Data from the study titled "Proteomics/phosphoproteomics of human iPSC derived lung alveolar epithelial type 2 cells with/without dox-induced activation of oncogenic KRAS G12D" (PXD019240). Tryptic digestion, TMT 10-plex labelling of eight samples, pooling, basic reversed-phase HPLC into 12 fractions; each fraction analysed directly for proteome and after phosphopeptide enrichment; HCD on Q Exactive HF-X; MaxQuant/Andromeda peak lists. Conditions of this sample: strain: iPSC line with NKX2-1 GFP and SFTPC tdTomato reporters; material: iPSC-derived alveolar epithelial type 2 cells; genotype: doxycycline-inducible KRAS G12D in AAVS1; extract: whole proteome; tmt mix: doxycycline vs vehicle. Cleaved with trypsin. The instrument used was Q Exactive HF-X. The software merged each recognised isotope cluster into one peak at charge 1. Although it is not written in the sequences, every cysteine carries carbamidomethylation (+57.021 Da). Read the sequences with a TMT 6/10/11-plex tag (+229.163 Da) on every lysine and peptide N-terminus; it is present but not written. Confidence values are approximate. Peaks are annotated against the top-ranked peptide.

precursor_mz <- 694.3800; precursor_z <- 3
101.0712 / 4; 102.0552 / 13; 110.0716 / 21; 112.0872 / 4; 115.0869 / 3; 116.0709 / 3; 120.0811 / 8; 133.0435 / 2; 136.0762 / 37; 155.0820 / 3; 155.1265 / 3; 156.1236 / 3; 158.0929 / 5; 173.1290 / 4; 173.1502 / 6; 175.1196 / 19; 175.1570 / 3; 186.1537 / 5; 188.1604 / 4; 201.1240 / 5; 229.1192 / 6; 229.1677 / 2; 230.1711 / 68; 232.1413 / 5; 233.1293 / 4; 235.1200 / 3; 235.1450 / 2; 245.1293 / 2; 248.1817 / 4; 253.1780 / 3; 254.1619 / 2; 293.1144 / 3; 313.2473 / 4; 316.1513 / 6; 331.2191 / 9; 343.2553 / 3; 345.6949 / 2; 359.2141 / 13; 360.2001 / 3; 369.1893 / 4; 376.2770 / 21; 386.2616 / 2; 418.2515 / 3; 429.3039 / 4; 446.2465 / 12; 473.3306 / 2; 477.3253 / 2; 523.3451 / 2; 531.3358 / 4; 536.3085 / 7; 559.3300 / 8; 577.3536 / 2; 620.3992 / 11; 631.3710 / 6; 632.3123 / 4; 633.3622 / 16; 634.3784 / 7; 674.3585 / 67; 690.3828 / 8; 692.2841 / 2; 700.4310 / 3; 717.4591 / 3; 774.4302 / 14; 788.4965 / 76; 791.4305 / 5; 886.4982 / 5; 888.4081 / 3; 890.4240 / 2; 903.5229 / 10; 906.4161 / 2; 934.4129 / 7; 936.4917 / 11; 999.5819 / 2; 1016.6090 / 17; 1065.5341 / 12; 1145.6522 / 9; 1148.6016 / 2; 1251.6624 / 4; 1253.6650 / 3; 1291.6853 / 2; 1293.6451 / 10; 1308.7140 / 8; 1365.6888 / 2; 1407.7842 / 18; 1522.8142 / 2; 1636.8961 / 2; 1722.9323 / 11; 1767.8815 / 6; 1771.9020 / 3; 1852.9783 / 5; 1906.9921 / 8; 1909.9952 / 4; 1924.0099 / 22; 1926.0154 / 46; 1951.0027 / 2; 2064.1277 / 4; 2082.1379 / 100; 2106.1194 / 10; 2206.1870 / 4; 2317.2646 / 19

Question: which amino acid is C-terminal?
Arginine, R.

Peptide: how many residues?
Length: 14 residues.

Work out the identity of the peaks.
m/z 175.12: y1 +R
m/z 232.14: y2 +G
m/z 360.20: y3 +Q
m/z 717.46: y4 +K
m/z 788.50: y5 +A
m/z 903.52: y6 +D
m/z 1016.61: y7 +L
m/z 1145.65: y8 +E
m/z 1308.71: y9 +Y
m/z 1407.78: y10 +V
m/z 1522.81: y11 +D
m/z 1722.93: y13 +SL
m/z 359.21: b1 +E
m/z 446.25: b2 +S
m/z 559.33: b3 +L
m/z 674.36: b4 +D
m/z 936.49: b6 +VY
m/z 1065.53: b7 +E
m/z 1293.65: b9 +LD
m/z 158.09: y1-NH3
m/z 700.43: y4-NH3
m/z 886.50: y6-NH3
m/z 999.58: y7-NH3
m/z 1291.69: y9-NH3
m/z 331.22: a1
m/z 418.25: a2
m/z 531.34: a3
m/z 173.13: int SL-CO
m/z 201.12: int SL
m/z 229.12: int LD
m/z 293.11: int YE
m/z 316.15: int SLD
m/z 429.30: int AK
m/z 101.07: imm. Q
m/z 102.06: imm. E
m/z 112.09: imm. R-NH3
m/z 136.08: imm. Y
m/z 230.17: tag ion

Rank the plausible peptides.
ESLDVYELDAKQGR (0.99)